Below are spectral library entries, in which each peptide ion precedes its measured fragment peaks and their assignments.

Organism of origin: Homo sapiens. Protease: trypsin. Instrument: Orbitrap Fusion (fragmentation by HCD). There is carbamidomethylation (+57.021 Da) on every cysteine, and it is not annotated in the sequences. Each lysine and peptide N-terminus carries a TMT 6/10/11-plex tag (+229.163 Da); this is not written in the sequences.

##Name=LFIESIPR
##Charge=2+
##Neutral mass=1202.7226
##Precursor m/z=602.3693
M/Z;abundance;label
173.460;47;
175.119;35;y1
230.170;63;cleaved tag
255.145;77;y2-NH3
272.171;32;y2
304.161;12;
315.259;25;a1
343.254;46;b1
376.275;10;
472.287;55;y4
484.937;9;
490.322;35;b2
527.338;11;
570.381;8;
573.315;9;
587.364;9;
593.364;10;parent-H2O++
593.865;11;parent-H2O++ M+1
596.344;45;
596.677;32;
597.013;21;
641.418;11;
664.308;8;
675.330;13;
714.414;20;y6
726.905;12;
732.450;66;b4
739.419;10;
763.379;11;
801.471;32;b5-H2O
819.482;85;b5
861.483;73;y7
904.576;12;
914.555;24;b6-H2O
932.564;34;b6
974.567;33;
1045.602;39;
1046.604;90;
1048.613;94;
1049.614;100;
Posterior probability: 99%

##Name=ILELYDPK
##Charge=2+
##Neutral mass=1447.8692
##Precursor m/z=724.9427
M/Z;abundance;label
108.506;1;
110.071;2;
120.081;2;
173.453;2;
173.462;3;
230.170;21;cleaved tag
248.180;1;
315.259;7;a1
343.254;16;b1
376.276;7;y1
441.246;2;
456.338;8;b2
472.326;4;
473.328;100;y2
489.360;2;
551.289;2;
557.387;2;a3
564.337;2;
585.381;17;b3
588.356;4;y3
650.018;2;
670.473;2;a4
687.405;2;
698.466;11;b4
715.938;2;parent-H2O++
751.419;4;y4
761.350;1;
861.529;5;b5
864.505;4;y5
904.573;1;
975.558;2;
976.556;61;b6
993.545;3;y6
1106.632;6;y7
1219.710;2;
1290.752;2;
1291.752;5;
1292.752;6;
1293.760;6;
1294.762;6;
Posterior probability: 99%